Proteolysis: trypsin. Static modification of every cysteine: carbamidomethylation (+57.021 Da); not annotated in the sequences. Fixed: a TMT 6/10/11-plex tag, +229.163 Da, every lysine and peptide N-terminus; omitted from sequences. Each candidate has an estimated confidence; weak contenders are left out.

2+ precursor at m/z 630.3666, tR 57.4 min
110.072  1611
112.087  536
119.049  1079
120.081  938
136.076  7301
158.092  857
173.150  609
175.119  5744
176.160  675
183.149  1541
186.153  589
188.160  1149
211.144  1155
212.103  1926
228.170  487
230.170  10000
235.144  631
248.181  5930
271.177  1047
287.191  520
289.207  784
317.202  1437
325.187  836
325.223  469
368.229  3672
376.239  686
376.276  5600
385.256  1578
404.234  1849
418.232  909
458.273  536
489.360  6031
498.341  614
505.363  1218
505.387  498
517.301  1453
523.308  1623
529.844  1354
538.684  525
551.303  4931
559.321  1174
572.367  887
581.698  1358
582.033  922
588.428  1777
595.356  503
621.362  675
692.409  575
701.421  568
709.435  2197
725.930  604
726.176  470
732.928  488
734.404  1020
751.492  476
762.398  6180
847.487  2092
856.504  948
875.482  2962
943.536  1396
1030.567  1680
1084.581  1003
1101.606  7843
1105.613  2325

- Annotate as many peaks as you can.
  175.119 = y(1) | 385.256 = y(3) | 498.341 = y(4) | 709.435 = y(6) | 856.504 = y(7) | 943.536 = y(8) | 317.202 = b(1) | 404.234 = b(2) | 551.303 = b(3) | 762.398 = b(5) | 875.482 = b(6) | 158.092 = y(1)-NH3 | 271.177 = y(2)-NH3 | 368.229 = y(3)-NH3 | 595.356 = y(5)-NH3 | 692.409 = y(6)-NH3 | 289.207 = a(1) | 376.239 = a(2) | 523.308 = a(3) | 734.404 = a(5) | 847.487 = a(6) | 621.362 = p-H2O 2+ | 325.187 = int PNL | 112.087 = immonium R-NH3 | 120.081 = immonium F | 230.170 = whole tag

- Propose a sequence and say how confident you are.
  SSFPNLPLR
Match probability: 0.99